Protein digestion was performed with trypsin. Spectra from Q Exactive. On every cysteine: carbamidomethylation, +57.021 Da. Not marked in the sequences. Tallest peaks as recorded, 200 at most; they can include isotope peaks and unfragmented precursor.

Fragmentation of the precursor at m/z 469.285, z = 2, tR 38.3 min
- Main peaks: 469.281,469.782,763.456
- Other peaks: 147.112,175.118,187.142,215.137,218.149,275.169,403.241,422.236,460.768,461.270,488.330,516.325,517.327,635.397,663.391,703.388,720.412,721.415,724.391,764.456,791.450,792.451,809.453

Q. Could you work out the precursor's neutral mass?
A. First m/z − 1.00728, then × 2: 936.555 Da.

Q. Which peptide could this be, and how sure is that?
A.
  RVFIFGAK - high

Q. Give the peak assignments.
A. 147.112 is y1 | 218.149 is y2 | 275.169 is y3 | 422.236 is y4 | 403.241 is b3 | 516.325 is b4 | 663.391 is b5 | 720.412 is b6 | 791.450 is b7 | 703.388 is b6-NH3 | 488.330 is a4 | 635.397 is a5 | 763.456 is a7 | 460.768 is parent-NH3++ | 469.281 is parent++ | 461.270 is parent-NH3++ isotope | 469.782 is parent++ isotope | 517.327 is b4 isotope | 721.415 is b6 isotope | 764.456 is a7 isotope | 792.451 is b7 isotope

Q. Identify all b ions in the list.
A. b3, b4, b5, b6 and b7.

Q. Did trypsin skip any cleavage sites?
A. 1, namely after R1.